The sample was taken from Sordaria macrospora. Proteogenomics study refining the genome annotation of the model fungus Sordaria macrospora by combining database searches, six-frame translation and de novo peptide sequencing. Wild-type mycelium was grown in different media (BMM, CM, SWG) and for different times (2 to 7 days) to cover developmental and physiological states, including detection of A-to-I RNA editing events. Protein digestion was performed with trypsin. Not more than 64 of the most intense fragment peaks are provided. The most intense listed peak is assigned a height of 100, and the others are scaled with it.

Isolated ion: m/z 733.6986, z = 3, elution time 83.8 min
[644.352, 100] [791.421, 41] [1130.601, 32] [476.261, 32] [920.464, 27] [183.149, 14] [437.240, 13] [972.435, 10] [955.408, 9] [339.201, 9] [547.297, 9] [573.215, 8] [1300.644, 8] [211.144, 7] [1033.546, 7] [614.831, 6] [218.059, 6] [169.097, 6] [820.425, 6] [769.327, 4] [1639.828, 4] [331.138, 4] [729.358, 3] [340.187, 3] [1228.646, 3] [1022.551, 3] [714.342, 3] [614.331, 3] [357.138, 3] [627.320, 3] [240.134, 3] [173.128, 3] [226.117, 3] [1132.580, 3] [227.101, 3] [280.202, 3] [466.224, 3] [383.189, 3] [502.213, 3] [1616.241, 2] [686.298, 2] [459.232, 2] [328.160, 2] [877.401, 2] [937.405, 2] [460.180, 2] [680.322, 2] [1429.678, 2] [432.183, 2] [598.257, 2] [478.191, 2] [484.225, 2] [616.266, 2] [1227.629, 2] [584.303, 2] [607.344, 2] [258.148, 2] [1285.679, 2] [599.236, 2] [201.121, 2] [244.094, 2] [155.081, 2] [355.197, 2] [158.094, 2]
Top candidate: SSNGGVNIDAGPPIEFPAPFGR 0.90
PTMs: none
Theoretical neutral mass: 2198.0756 Da
Error: -0.8 ppm
Cleavages seen: 10 of 21
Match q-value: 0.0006
Protein: ATP citrate synthase (acl2, A0A8S8ZNP2)
Protein positions: 275-296
Termini: one end was not made by the enzyme
Stretches of unproven order: S1-N7, D9-G11, P19-R22
Annotated peaks:
[644.352, 100](y6) [791.421, 41](y7) [1130.601, 32](y10) [476.261, 32](y4) [920.464, 27](y8) [183.149, 14](internal-PI-CO) [437.240, 13](internal-PPIE) [972.435, 10](b11) [955.408, 9](b11-NH3) [339.201, 9](unknown) [547.297, 9](y5) [573.215, 8](unknown) [1300.644, 8](unknown) [211.144, 7](internal-PI) [1033.546, 7](y9) [614.831, 6](unknown) [218.059, 6](unknown) [169.097, 6](internal-PA) [820.425, 6](unknown) [769.327, 4](unknown) [1639.828, 4](unknown) [331.138, 4](unknown) [729.358, 3](b8) [340.187, 3](internal-PIE) [1228.646, 3](unknown) [1022.551, 3](unknown) [714.342, 3](unknown) [614.331, 3](y11²⁺) [357.138, 3](unknown) [627.320, 3](y6-NH3) [240.134, 3](unknown) [173.128, 3](unknown) [226.117, 3](internal-AGP) [1132.580, 3](unknown) [227.101, 3](unknown) [280.202, 3](unknown) [466.224, 3](unknown) [383.189, 3](unknown) [502.213, 3](unknown) [1616.241, 2](unknown) [686.298, 2](unknown) [459.232, 2](y4-NH3) [328.160, 2](internal-NGGV) [877.401, 2](unknown) [937.405, 2](unknown) [460.180, 2](unknown) [680.322, 2](unknown) [1429.678, 2](unknown) [432.183, 2](unknown) [598.257, 2](b7-H2O) [478.191, 2](unknown) [484.225, 2](unknown) [616.266, 2](b7) [1227.629, 2](unknown) [584.303, 2](unknown) [607.344, 2](unknown) [258.148, 2](unknown) [1285.679, 2](unknown) [599.236, 2](b7-NH3) [201.121, 2](unknown) [244.094, 2](internal-DAG) [155.081, 2](internal-GP) [355.197, 2](unknown) [158.094, 2](y1-NH3)